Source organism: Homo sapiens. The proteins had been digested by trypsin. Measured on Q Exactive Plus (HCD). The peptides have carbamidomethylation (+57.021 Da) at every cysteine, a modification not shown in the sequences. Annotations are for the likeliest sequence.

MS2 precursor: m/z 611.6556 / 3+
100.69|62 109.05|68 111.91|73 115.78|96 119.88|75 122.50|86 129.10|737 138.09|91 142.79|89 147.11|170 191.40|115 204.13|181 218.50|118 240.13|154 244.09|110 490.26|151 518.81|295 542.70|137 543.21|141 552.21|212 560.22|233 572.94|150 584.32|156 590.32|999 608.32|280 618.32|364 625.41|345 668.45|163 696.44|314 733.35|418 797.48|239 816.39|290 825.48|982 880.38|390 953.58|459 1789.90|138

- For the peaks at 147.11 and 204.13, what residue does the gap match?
  gap=57.02; residue=glycine (G); residue mass=57.02

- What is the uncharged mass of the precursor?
  1831.945 Da, found by subtracting 1.00728 from the m/z and multiplying the difference by 3.

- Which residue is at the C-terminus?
  Residue: lysine (K).

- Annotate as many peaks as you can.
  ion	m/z
y(1)	147.11
y(2)	204.13
y(5)	490.26
y(7)	618.32
y(8)	733.35
y(9)	880.38
b(5)	625.41
b(6)	696.44
b(7)	825.48
b(8)	953.58
b(10)++	608.32
y(1)-H2O	129.10
a(6)	668.45
a(7)	797.48
parent-CH4SO+++	590.32
int(DGA)	244.09

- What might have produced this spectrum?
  {"RIILEAEKM(+15.99)DGAASQGK": 0.99}

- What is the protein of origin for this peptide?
  GTP-binding protein Rheb (RHEB, Q15382), residues 162 to 178.

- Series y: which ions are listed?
  y1, y2, y5, y7, y8 and y9.

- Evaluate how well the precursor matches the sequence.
  That is an error of -0.7 ppm, since the calculated m/z is 611.6560.